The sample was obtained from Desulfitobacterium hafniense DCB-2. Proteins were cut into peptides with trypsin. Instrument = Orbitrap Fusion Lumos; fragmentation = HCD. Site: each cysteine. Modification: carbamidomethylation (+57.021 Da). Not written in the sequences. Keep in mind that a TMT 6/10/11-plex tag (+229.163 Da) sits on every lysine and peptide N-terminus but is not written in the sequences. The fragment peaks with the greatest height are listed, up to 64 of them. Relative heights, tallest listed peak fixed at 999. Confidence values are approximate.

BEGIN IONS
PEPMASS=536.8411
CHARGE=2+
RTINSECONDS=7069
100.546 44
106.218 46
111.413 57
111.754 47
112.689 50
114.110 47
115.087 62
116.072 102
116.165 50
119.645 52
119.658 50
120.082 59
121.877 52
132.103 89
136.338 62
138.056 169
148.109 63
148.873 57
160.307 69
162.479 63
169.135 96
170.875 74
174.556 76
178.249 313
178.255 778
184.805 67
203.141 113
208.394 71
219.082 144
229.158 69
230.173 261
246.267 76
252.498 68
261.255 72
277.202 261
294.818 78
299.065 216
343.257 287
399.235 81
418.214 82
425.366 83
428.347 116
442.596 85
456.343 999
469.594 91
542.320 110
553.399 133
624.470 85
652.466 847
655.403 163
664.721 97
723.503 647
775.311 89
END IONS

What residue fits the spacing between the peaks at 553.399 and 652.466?
The gap amounts to 99.067; the matching residue is valine (V) at residue mass 99.068.

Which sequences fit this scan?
{"LLPVAM[Oxidation]AL": "near certain, 99%"}

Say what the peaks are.
456.343 b2, 652.466 b4, 723.503 b5, 343.257 b1, 230.173 whole tag, 553.399 b3, 428.347 a2, 203.141 y2, 132.103 y1, 624.470 a4

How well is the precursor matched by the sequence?
The calculated m/z equals 536.8355; accordingly, the error equals +10.4 ppm.